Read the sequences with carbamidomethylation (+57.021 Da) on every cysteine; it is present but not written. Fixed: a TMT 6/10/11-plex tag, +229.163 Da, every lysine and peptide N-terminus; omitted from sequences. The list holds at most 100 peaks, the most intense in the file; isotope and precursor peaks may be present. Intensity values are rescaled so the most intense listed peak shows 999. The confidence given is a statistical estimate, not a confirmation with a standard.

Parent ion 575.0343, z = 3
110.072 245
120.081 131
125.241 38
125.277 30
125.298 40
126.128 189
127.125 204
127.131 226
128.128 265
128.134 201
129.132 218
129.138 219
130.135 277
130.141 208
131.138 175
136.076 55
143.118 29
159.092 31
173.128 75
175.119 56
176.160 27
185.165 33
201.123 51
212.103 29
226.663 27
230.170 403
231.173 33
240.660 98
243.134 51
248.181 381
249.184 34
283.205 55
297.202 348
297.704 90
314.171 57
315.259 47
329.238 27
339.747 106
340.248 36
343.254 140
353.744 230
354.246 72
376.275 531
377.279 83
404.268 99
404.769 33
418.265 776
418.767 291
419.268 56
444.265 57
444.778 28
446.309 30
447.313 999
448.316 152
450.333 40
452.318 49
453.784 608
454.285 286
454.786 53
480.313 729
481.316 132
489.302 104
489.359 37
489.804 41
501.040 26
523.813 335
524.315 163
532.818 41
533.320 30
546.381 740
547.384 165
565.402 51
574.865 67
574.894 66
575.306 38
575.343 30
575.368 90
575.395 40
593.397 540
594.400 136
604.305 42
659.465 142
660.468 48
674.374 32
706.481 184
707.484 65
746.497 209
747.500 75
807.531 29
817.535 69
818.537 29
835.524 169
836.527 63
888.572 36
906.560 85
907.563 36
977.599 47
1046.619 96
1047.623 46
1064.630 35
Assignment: LHLLEAASLVAK - 0.99
Modifications: only the fixed ones | Theoretical neutral mass: 1722.0809 Da | Share of listed intensity explained: 87% | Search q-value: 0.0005 | Stretches of unproven order: none
Fragment annotation: immonium H = 110.072 | reporter ion = 126.128 | reporter ion = 127.125 | reporter ion = 127.131 | reporter ion = 128.128 | reporter ion = 128.134 | reporter ion = 129.132 | reporter ion = 129.138 | reporter ion = 130.135 | reporter ion = 130.141 | reporter ion = 131.138 | internal SL-CO = 173.128 | internal SL = 201.123 | tag ion = 230.170 | tag ion isotope = 231.173 | b2++ = 240.660 | internal LE = 243.134 | b3++ = 297.202 | b3++ isotope = 297.704 | internal LEA = 314.171 | a1 = 315.259 | b1 = 343.254 | b4++ = 353.744 | b4++ isotope = 354.246 | y1 = 376.275 | y1 isotope = 377.279 | b5++ = 418.265 | b5++ isotope = 418.767 | b5++ 2nd isotope = 419.268 | b6-H2O++ = 444.778 | y2 = 447.313 | y2 isotope = 448.316 | a2 = 452.318 | b6++ = 453.784 | b6++ isotope = 454.285 | b6++ 2nd isotope = 454.786 | b2 = 480.313 | b2 isotope = 481.316 | b7++ = 489.302 | b7++ isotope = 489.804 | b8-H2O++ = 523.813 | b8-H2O++ isotope = 524.315 | b8++ = 532.818 | b8++ isotope = 533.320 | y3 = 546.381 | y3 isotope = 547.384 | a3 = 565.402 | b3 = 593.397 | b3 isotope = 594.400 | y4 = 659.465 | y4 isotope = 660.468 | b4 = 706.481 | b4 isotope = 707.484 | y5 = 746.497 | y5 isotope = 747.500 | a5 = 807.531 | y6 = 817.535 | y6 isotope = 818.537 | b5 = 835.524 | b5 isotope = 836.527 | y7 = 888.572 | b6 = 906.560 | b6 isotope = 907.563 | b7 = 977.599 | b8-H2O = 1046.619 | b8-H2O isotope = 1047.623 | b8 = 1064.630

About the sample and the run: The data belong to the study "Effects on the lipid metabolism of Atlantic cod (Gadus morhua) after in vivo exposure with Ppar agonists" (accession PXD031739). In terms of species, the sample is from Gadus morhua. Recorded for this sample: material: liver. Digested with trypsin. Fragment spectra were generated by HCD and measured on Q Exactive.